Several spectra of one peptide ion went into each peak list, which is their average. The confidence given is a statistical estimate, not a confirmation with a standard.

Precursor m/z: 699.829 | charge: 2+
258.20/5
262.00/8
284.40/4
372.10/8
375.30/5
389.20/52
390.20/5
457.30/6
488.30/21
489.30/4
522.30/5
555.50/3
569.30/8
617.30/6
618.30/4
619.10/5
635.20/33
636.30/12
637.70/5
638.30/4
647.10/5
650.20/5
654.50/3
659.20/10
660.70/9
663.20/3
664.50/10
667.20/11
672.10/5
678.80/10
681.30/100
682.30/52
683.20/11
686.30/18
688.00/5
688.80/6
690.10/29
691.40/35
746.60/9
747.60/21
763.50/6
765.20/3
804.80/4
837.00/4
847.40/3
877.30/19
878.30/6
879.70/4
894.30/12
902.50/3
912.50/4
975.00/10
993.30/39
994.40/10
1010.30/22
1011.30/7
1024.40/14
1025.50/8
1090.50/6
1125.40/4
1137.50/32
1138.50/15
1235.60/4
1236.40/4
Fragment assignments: y3 389.20 | y4 488.30 | y5 635.20 | y6 763.50 | y7 877.30 | y8 1024.40 | y9 1137.50 | y9 2+ 569.30 | b2 262.00 | b4 522.30 | b8 1010.30 | y2-NH3 258.20 | y3-NH3 372.10 | y5-H2O 617.30 | b5-NH3 619.10 | b7-NH3 894.30 | b8-NH3 993.30 | y3 iso1 390.20 | y4 iso1 489.30 | y7 iso1 878.30 | b8-NH3 iso1 994.40 | b8 iso1 1011.30 | y8 iso1 1025.50 | y9 iso1 1138.50
Best match: TC[+57.0215]LM[+15.9949]NQFVNQK
Probability correct: 99%
Mods: carbamidomethylation on C2 and oxidation on M4
Formula: C58H95N17O19S2
Calculated monoisotopic mass: 1397.6432 Da
Bond coverage: 7 of 10
Protein: Ypt/Rab-type GTPase ypt71 (ypt71, Q9HDY0)
Location: 22-32
Organism: Schizosaccharomyces pombe
Stretches of unproven order: T1-C2, N9-K11

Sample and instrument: The sample is from Schizosaccharomyces pombe. Fragmentation type: CID. Expect fragment mass errors of up to 0.5 m/z.